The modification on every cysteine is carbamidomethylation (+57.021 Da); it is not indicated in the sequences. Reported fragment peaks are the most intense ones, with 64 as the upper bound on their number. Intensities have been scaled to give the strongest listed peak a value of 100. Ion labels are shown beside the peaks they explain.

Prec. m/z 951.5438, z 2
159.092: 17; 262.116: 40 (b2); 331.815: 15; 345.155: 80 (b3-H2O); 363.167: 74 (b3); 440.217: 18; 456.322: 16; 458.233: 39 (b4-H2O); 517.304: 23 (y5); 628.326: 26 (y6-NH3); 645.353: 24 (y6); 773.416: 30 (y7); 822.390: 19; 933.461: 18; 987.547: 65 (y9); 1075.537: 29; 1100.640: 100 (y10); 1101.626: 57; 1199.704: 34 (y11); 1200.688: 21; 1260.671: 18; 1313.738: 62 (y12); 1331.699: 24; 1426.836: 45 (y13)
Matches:
1. FNTILNVITIQQAALDK (99%)
Molecular formula: C86H144N22O26
Calculated mass: 1901.0622 Da
Cleavages seen: 10 of 16
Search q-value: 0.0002
Neutral mass: 1901.073 Da
Order not shown by the fragments: F1-N2, T9-I10, A13-K17

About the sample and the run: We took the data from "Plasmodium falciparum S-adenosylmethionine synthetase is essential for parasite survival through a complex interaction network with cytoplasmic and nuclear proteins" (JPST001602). Experimental condition: organism: Plasmodium falciparum; strain: NF54; extract: streptavidin pull-down of biotinylated proteins; method: nanoLC-MS/MS Orbitrap Exploris 480 DDA positive mode. Digest: trypsin. These are HCD spectra.